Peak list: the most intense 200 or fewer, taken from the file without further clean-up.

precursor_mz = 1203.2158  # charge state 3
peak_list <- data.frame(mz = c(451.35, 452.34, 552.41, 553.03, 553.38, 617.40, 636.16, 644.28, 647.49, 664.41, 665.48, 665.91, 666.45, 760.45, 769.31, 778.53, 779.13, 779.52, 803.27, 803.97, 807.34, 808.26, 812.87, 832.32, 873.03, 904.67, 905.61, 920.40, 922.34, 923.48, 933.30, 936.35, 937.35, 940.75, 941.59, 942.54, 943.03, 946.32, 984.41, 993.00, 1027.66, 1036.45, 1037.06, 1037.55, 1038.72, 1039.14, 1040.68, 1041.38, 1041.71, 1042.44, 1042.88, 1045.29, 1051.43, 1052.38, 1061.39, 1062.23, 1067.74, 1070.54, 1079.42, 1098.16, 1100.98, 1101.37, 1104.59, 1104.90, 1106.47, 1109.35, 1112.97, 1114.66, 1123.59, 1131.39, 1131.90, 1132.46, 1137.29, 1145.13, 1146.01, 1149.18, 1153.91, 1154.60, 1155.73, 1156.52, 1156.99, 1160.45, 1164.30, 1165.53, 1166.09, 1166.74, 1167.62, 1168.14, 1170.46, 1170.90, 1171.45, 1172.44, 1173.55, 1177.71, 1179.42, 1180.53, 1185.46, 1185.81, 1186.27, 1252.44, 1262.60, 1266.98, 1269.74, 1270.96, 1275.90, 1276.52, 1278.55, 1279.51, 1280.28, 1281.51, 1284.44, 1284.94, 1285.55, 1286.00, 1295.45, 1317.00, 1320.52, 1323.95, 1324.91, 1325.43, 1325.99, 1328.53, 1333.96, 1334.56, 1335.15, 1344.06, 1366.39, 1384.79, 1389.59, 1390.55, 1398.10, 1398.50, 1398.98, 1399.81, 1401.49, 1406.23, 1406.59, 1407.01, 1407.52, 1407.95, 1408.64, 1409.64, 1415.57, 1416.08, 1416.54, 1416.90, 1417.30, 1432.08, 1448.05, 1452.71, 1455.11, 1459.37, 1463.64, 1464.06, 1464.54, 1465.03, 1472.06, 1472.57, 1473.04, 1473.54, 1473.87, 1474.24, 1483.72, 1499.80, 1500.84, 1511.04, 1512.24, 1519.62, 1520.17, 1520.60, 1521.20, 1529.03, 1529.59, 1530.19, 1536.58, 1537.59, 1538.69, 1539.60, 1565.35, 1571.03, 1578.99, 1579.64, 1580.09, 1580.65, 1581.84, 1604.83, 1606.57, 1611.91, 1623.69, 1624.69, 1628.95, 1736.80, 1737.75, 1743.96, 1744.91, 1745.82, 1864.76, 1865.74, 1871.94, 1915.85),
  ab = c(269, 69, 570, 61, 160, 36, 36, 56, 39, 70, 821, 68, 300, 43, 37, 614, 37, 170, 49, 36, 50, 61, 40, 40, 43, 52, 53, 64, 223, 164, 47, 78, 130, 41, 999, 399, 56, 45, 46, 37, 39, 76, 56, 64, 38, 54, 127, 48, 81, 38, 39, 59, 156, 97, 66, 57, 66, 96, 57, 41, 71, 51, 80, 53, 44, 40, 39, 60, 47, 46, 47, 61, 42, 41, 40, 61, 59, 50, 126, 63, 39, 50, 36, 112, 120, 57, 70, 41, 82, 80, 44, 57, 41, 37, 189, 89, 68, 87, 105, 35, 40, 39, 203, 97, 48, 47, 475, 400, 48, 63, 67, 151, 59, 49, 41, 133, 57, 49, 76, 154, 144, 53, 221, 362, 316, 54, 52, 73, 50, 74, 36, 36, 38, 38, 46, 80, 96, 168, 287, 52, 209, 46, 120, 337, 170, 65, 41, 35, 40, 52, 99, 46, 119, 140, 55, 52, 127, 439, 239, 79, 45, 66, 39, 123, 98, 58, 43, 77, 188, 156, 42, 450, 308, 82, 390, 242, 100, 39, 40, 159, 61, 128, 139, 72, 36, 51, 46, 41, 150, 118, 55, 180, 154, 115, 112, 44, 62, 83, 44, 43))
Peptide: RQDEDYDEQVEESLQDEDDNDVYILTK(tmtpro)
Probability: 0.99
Precursor mass error: -1.1 ppm
Backbone bonds with an ion: 21 of 26
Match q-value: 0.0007
Protein: Importin-5 (IPO5, O00410)
Position in protein: 815-841
Organism: Homo sapiens
Order not fixed by the main ion series: R1-D5, D16-E17
Ions assigned: [(451.35, "y1"), (452.34, "y1 isotope"), (552.41, "y2"), (644.28, "b5"), (665.48, "y3"), (778.53, "y4"), (807.34, "b6"), (922.34, "b7"), (923.48, "b7 isotope"), (941.59, "y5"), (942.54, "y5 isotope"), (993.00, "y14++"), (1040.68, "y6"), (1051.43, "b8"), (1052.38, "b8 isotope"), (1155.73, "y7"), (1165.53, "y17++"), (1179.42, "b9"), (1180.53, "b9 isotope"), (1269.74, "y8"), (1278.55, "b10"), (1279.51, "b10 isotope"), (1284.94, "b21++"), (1333.96, "b22++"), (1384.79, "y9"), (1389.59, "b11-H2O"), (1390.55, "b11-NH3"), (1406.59, "b23-H2O++"), (1407.52, "b11"), (1415.57, "b23++"), (1472.57, "b24++"), (1499.80, "y10"), (1500.84, "y10 isotope"), (1529.03, "b25++"), (1536.58, "b12"), (1537.59, "b12 isotope"), (1579.64, "b26++"), (1623.69, "b13"), (1624.69, "b13 isotope"), (1736.80, "b14"), (1737.75, "b14 isotope"), (1743.96, "y12"), (1744.91, "y12 isotope"), (1864.76, "b15"), (1865.74, "b15 isotope"), (1871.94, "y13")]

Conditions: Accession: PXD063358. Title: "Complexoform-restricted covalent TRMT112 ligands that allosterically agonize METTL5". Sample: Homo sapiens. Conditions of this sample: strain: Ramos; material: cells; extract: streptavidin enrichment of probe-labelled proteins (protein-directed ABPP); method: TMT multiplex, MS3, Orbitrap; multiplexed conditions: DMSO or competitors FWG-1A, FWG-1B, FWG-2A, FWG-2B (50 µM, 3 h) followed by alkyne probes FWG-3A, FWG-3B, FWG-4A, FWG-4B (10 µM, 1 h); fraction: 03. The digest was prepared with trypsin. Method used for fragmentation: CID. The fragment scans are low resolution (about ±0.5 m/z).